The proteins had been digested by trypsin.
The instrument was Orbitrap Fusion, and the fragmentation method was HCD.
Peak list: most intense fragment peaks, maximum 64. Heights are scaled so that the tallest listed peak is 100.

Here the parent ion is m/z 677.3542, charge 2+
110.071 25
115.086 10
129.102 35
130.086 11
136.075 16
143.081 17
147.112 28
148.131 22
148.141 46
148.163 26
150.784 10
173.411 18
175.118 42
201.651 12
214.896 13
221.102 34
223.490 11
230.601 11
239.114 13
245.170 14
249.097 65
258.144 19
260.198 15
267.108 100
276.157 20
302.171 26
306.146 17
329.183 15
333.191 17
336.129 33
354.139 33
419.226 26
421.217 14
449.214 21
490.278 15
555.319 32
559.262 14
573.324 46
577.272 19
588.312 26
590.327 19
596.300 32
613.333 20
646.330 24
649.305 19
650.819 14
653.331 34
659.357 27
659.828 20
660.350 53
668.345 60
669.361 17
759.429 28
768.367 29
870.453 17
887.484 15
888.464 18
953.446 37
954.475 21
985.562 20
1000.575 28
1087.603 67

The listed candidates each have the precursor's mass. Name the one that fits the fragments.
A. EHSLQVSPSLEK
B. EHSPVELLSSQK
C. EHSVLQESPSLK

A - EHSLQVSPSLEK. Totals of matched b and y ions: 10 for A, 5 for B and 7 for C.

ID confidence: confident
Marked peaks: y1 147.11, y2 276.16, y5 573.32, y6 660.35, y7 759.43, y8 887.48, y9 1000.58, y10 1087.60, b2 267.11, b3 354.14, y1-H2O 129.10, y1-NH3 130.09, y2-H2O 258.14, y5-H2O 555.32, y8-NH3 870.45, b2-H2O 249.10, b3-H2O 336.13, b4-H2O 449.21, b5-H2O 577.27, a2 239.11, precursor-H2O(2+) 668.35, int. SLQ 329.18, immonium H 110.07